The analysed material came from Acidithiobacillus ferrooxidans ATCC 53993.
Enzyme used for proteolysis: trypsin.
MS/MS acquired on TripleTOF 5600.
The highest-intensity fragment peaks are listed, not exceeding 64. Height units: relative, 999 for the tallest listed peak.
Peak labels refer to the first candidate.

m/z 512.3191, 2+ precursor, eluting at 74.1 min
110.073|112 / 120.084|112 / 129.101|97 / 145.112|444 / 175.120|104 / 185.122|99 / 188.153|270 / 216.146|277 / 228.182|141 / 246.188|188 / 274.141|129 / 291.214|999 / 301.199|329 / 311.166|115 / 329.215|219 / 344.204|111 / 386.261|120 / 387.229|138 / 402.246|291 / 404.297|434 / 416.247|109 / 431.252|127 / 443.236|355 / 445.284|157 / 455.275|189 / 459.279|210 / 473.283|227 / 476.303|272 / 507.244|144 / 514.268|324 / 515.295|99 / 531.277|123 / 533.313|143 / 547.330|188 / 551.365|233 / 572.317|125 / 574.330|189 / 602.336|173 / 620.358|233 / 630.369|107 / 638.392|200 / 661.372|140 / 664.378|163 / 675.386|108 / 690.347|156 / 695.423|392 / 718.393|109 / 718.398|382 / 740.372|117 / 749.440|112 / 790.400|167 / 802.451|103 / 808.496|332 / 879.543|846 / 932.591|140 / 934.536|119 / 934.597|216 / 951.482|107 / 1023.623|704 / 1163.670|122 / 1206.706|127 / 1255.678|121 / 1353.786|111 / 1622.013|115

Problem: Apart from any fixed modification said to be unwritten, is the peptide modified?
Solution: Yes. Modification list: an iTRAQ 4-plex tag on the N-terminus and an iTRAQ 4-plex tag on K7.

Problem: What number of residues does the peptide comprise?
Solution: 7 residues.

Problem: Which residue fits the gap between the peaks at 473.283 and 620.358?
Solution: Peak-to-peak difference 147.075; matches phenylalanine (F), residue mass 147.068.

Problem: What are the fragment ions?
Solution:
291.214  y1 +K[+144.1021]
404.297  y2 +I
551.365  y3 +F
638.392  y4 +S
695.423  y5 +G
808.496  y6 +L
216.146  b1 +[+144.1021]-A
473.283  b4 +LGS
620.358  b5 +F
455.275  b4-H2O
602.336  b5-H2O
188.153  a1
445.284  a4

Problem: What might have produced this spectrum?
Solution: [+144.1021]-ALGSFIK[+144.1021]
Posterior probability: 0.99
Not ruled out: none in contention